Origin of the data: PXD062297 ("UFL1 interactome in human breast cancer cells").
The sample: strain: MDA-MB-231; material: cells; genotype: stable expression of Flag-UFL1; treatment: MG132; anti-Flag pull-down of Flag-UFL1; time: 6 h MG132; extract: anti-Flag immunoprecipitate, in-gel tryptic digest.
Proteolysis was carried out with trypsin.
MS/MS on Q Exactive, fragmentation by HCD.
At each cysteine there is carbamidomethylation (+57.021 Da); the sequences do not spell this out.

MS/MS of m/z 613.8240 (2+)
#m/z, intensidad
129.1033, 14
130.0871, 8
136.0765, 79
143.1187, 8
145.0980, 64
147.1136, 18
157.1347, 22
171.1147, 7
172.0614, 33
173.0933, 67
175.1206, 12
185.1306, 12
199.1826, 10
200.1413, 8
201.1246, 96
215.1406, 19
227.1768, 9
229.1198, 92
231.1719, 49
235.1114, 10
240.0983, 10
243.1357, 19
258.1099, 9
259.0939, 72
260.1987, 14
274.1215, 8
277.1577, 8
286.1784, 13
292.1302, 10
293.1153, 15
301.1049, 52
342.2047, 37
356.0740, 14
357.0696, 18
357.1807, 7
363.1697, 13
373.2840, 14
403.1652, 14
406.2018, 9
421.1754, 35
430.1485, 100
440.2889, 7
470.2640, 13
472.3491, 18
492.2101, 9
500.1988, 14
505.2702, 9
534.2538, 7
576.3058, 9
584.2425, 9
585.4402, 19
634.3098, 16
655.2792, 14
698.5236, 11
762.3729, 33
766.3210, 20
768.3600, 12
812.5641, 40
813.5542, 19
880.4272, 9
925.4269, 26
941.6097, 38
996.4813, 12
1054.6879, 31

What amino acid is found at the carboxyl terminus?
Valine, written V.

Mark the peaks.
imm. Y 136.0765
a2 201.1246
b2 229.1198
y2 231.1719
b3 342.2047
internal QYA 363.1697
internal YEQ-H2O 403.1652
internal LYE 406.2018
internal YEQ 421.1754
internal EQYA 492.2101
b4 505.2702
y5-NH3 576.3058
internal YEQY 584.2425
b5 634.3098
b6 762.3729
b7 925.4269
b8 996.4813

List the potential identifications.
  DLLYEQYAIV, probability 0.99